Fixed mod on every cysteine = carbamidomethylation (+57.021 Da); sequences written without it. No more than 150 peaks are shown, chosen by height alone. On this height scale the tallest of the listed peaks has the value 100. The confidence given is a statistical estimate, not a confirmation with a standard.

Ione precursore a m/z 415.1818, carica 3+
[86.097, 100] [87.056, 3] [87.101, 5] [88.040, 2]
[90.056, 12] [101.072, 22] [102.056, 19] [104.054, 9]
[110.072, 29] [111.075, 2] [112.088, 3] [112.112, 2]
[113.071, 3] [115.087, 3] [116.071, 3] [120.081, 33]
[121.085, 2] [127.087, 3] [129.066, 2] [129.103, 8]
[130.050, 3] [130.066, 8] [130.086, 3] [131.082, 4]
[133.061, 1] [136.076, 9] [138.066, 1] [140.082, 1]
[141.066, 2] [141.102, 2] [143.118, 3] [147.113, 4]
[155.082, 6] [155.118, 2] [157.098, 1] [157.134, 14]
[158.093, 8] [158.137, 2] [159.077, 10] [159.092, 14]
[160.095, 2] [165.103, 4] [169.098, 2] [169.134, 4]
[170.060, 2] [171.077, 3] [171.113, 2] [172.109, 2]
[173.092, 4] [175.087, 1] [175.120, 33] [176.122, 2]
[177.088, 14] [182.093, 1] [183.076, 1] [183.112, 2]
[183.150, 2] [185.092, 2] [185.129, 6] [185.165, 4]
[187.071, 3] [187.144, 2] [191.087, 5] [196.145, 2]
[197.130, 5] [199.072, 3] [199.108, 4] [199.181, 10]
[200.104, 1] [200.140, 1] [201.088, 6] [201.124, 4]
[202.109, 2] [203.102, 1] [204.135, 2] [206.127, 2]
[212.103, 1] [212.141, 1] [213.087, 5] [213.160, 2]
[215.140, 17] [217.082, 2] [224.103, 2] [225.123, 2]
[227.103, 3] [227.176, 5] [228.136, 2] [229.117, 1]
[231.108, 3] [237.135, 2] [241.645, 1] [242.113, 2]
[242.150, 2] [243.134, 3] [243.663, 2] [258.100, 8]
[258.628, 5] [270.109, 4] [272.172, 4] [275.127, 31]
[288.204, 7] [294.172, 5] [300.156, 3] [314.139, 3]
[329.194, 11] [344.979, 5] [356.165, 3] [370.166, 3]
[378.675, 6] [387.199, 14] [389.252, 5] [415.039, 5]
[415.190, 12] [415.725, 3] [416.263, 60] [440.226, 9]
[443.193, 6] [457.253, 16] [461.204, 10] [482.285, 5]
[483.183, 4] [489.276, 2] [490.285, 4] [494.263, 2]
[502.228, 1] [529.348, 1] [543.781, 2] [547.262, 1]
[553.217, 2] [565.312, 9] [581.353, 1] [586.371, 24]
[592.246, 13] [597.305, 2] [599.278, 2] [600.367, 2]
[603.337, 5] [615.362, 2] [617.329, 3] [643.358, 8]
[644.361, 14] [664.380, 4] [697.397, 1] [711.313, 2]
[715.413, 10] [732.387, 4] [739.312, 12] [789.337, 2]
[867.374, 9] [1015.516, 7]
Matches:
1) HHWMFQAESA: almost certain, 99%
PTMs: none; Elemental formula: C56H74N16O15S; Theoretical neutral mass: 1242.5240 Da; Error: -0.4 ppm; Intensity explained: 26%; Backbone bonds with an ion: 7 of 9; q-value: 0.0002; Source protein: DNA protection during starvation protein (dps, A0ABY3YXL0); Protein positions: 147-156; Organism: Streptomyces rimosus; Observed mass: 1242.524 Da; Residues whose order the peaks leave open: A7-E8
Peak identities: 90.06 -> y1+ +A; 177.09 -> y2+ +S; 275.13 -> b2+ +HH; 138.07 -> b2++; 461.20 -> b3+ +W; 231.11 -> b3++; 592.25 -> b4+ +M; 739.31 -> b5+ +F; 370.17 -> b5++; 867.37 -> b6+ +Q; 159.08 -> y2-H2O+; 443.19 -> b3-H2O+; 101.07 -> imm. Q; 102.06 -> imm. E; 104.05 -> imm. M; 110.07 -> imm. H; 120.08 -> imm. F; 159.09 -> imm. W; 111.08 -> imm. H iso1; 121.09 -> imm. F iso1; 160.10 -> imm. W iso1

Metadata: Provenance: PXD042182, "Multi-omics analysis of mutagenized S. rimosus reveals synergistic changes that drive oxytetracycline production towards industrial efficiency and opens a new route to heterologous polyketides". Derived from Streptomyces rimosus subsp. rimosus. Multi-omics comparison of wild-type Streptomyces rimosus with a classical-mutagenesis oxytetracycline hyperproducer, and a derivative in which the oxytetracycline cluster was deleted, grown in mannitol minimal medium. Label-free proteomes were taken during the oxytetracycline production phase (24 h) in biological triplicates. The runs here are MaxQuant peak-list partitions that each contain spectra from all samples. Sample conditions: material: cells. Protease for the digest: trypsin. Mass spectrometer used: Q Exactive HF. Processing: isotope clusters collapsed and converted to charge 1; other peaks left as measured.